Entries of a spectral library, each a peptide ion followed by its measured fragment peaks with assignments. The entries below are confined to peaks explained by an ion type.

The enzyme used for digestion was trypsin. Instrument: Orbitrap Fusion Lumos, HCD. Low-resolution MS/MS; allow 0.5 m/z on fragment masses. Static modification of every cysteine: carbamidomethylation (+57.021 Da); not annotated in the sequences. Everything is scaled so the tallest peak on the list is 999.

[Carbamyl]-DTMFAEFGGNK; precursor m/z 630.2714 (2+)
869.5 -> I=999 [y8]
722.4 -> I=685 [y7]
260.1 -> I=481 [b2]
870.5 -> I=414 [y8 M+1]
522.3 -> I=324 [y5]
651.3 -> I=265 [y6]
723.4 -> I=245 [y7 M+1]
391.1 -> I=230 [b3]
373.1 -> I=222 [b3-H2O]
375.2 -> I=190 [y4]
242.1 -> I=134 [b2-H2O]
1000.5 -> I=132 [y9]
261.1 -> I=111 [y2]
538.2 -> I=88 [b4]
652.3 -> I=85 [y6 M+1]
1001.5 -> I=80 [y9 M+1]
318.2 -> I=76 [y3]
376.2 -> I=65 [y4 M+1]
609.3 -> I=56 [b5]
363.1 -> I=54 [a3]
1101.6 -> I=52 [y10]
523.3 -> I=45 [y5 M+1]
159.1 -> I=45 [b1]
232.2 -> I=38 [a2]
704.4 -> I=38 [y7-H2O]
301.2 -> I=34 [y3-NH3]
357.2 -> I=30 [y4-H2O]
851.5 -> I=30 [y8-H2O]
374.1 -> I=30 [b3-H2O M+1]
539.3 -> I=29 [b4 M+1]
591.3 -> I=26 [b5-H2O]
Posterior probability: 90%